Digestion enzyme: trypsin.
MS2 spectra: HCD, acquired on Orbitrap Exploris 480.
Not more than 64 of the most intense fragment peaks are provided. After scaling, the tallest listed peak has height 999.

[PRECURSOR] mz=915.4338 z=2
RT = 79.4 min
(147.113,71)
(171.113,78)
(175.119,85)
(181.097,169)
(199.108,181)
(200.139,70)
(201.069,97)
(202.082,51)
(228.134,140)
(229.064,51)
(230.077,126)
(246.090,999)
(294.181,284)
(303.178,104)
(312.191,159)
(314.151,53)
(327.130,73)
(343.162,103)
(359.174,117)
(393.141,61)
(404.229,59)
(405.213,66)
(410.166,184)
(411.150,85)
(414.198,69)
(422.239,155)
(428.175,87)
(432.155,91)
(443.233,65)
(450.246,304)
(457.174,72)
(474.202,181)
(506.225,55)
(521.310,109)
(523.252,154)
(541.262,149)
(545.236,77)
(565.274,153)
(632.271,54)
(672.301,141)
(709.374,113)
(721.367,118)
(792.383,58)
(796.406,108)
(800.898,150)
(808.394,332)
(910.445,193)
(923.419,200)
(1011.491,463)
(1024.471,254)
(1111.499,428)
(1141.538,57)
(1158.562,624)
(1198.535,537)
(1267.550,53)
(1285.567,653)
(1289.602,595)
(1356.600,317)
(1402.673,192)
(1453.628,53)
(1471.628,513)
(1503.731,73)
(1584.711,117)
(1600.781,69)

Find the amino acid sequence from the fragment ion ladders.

From precursor m/z 915.4338 and charge 2+, the neutral mass comes to 1828.853 Da.

y ions read from the C-terminal end; the starting point is water plus a proton (19.018):
y1 147.113: +128.095 = K
y2 294.181: +147.068 = F
y3 422.239: +128.058 = Q
y4 521.310: +99.071 = V
y6 709.374: +188.064 = a gap (could be G + M, or S + T, in either order)
y7 796.406: +87.032 = S
y8 910.445: +114.039 = N
y9 1011.491: +101.046 = T
y10 1158.562: +147.071 = F
y11 1289.602: +131.040 = M
y12 1402.673: +113.071 = L/I
y13 1503.731: +101.058 = T
y14 1600.781: +97.050 = P
Subtract the last y ion from the whole peptide (MH+): 229.08 = a gap (could be D + N, in either order)

b series, N-terminal residue first, counted from a proton (1.007):
b2 230.077: +229.070 = a gap (could be D + N, in either order)
b3 327.130: +97.053 = P
b4 428.175: +101.045 = T
b5 541.262: +113.087 = L/I
b6 672.301: +131.039 = M

Reading, N- to C-terminus: [229.070 Da]PTLMFTNS[188.064 Da]VQFK (unresolved stretches are given as masses). L stands for leucine or isoleucine, which have the same mass.

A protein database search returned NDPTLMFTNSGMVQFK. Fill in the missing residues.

The gap of 229.070 is ND, calculated 229.070.
The gap of 188.064 is GM, calculated 188.062.
Whole peptide: calculated 1828.849 Da, measured 1828.853.

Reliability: 0.99
Ion assignments: y1 (147.11) | a2 (202.08) | b2 (230.08) | y2 (294.18) | internal PTL (312.19) | b3 (327.13) | y3-H2O (404.23) | y3-NH3 (405.21) | b4-H2O (410.17) | b4-NH3 (411.15) | y3 (422.24) | b4 (428.18) | internal PTLM (443.23) | y4 (521.31) | b5-H2O (523.25) | b5 (541.26) | b6 (672.30) | y6 (709.37) | y14-NH3^2+ (792.38) | y7 (796.41) | y14^2+ (800.90) | y8 (910.45) | y9 (1011.49) | y10-NH3 (1141.54) | y10 (1158.56) | y11 (1289.60) | y12 (1402.67) | y13 (1503.73) | y14 (1600.78)
Probable second peptide in the scan: MNIDASSSTDSGVDFGAR [z=2] - y1 (175.12) | b2 (246.09) | y3 (303.18) | b3 (359.17) | y4 (450.25) | b4 (474.20) | b5 (545.24) | y5 (565.27) | b6 (632.27) | y7 (721.37) | y8 (808.39) | y9 (923.42) | y10 (1024.47) | y11 (1111.50) | y12 (1198.54) | y13 (1285.57) | y14 (1356.60) | y15 (1471.63) | y16 (1584.71)